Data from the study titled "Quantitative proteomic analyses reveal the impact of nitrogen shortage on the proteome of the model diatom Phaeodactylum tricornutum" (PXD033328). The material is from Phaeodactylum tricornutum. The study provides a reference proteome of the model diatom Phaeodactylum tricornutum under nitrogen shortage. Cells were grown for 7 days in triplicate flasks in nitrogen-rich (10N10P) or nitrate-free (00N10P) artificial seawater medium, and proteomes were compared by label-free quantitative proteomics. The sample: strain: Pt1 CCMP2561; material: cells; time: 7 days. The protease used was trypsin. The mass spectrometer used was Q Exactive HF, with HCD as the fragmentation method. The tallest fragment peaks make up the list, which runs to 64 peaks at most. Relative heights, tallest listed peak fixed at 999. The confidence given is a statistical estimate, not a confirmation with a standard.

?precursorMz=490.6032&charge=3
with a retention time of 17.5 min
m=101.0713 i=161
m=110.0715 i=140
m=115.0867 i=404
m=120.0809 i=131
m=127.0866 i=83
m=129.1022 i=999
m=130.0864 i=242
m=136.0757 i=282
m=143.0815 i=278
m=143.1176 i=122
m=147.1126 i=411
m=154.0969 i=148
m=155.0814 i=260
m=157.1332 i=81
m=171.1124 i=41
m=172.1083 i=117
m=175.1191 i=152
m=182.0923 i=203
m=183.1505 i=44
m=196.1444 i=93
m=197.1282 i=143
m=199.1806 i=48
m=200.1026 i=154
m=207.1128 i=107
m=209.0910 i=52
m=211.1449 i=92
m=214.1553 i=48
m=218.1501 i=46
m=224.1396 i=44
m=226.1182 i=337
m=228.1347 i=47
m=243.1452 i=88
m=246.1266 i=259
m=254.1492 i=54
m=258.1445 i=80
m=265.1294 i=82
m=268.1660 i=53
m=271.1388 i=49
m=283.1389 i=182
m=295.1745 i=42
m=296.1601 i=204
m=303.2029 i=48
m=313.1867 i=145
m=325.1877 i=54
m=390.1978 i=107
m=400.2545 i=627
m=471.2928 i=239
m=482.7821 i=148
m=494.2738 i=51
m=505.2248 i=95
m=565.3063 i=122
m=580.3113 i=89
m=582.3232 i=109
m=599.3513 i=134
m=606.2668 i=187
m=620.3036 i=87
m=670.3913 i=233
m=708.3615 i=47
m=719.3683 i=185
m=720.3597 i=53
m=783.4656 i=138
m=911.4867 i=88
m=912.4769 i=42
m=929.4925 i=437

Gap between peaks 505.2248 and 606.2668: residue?
It works out to 101.0420, which fits threonine (T) (residue mass 101.0477).

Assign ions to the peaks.
147.1126 is y1+ +K, 390.1978 is y3+ +NE, 505.2248 is y4+ +D, 606.2668 is y5+ +T, 929.4925 is y8+ +PLL, 143.0815 is b2+ +AA, 129.1022 is y1-H2O+, 130.0864 is y1-NH3+, 258.1445 is y2-H2O+, 911.4867 is y8-H2O+, 224.1396 is b3-H2O+, 115.0867 is a2+, 214.1553 is a3+, 228.1347 is internal AVG, 271.1388 is internal VGN

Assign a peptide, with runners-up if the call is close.
1) AAVGNKPLLTDNEK 99%